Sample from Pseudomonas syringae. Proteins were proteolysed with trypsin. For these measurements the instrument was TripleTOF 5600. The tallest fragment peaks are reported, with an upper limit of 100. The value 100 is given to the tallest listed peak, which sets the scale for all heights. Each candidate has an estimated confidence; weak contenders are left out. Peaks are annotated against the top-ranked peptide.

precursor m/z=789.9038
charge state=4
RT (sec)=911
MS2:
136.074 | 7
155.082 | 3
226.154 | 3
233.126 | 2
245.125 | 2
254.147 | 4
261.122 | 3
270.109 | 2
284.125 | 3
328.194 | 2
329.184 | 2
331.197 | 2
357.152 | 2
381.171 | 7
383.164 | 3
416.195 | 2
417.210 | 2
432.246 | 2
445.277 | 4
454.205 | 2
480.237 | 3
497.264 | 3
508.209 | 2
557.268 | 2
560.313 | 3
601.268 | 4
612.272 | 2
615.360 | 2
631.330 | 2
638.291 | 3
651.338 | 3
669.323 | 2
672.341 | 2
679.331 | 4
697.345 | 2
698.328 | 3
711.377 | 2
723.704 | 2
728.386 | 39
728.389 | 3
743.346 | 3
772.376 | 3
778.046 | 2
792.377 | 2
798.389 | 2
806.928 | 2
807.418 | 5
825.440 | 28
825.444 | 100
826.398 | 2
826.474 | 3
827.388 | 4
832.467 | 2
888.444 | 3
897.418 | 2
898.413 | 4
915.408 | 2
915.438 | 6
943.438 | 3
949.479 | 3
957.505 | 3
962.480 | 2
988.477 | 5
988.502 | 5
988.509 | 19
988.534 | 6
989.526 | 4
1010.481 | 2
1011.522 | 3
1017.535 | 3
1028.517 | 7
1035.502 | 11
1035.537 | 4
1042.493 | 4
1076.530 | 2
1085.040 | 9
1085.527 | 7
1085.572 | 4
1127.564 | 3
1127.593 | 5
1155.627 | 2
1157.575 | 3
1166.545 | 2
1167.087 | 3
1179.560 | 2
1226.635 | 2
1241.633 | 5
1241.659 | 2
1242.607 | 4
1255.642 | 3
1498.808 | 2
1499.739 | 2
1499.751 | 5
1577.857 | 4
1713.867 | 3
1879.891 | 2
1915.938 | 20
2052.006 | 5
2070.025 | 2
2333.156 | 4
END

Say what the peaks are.
y4 445.277, y5 560.313, y6 631.330, y7 728.389, y8 825.444, y9 988.509, y12 1241.659, b2 245.125, b4 416.195, b6 601.268, b8 743.346, b10 915.438, b11 1028.517, b12 1127.593, b13 1242.607, b15 1499.751, b16++ 806.928, b17 1713.867, b19 1915.938, b21 2070.025, b21++ 1035.502, b22++ 1085.040, y3-NH3 329.184, y7-NH3 711.377, y11-NH3 1127.564, b9-H2O 826.398, b10-H2O 897.418, b10-NH3 898.413, b19-H2O++ 949.479, b21-H2O 2052.006, b22-NH3++ 1076.530, b23-H2O++ 1157.575, int. PG 155.082, int. YP 261.122, int. DPG 270.109, int. PAD 284.125, int. NGNA 357.152, int. PNGN 383.164, int. PGVY 417.210, int. PNGNA 454.205, imm. Y 136.074

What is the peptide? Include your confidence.
* FPNGNAAATALVDKEITSDPGVYPPADVQAK (99%)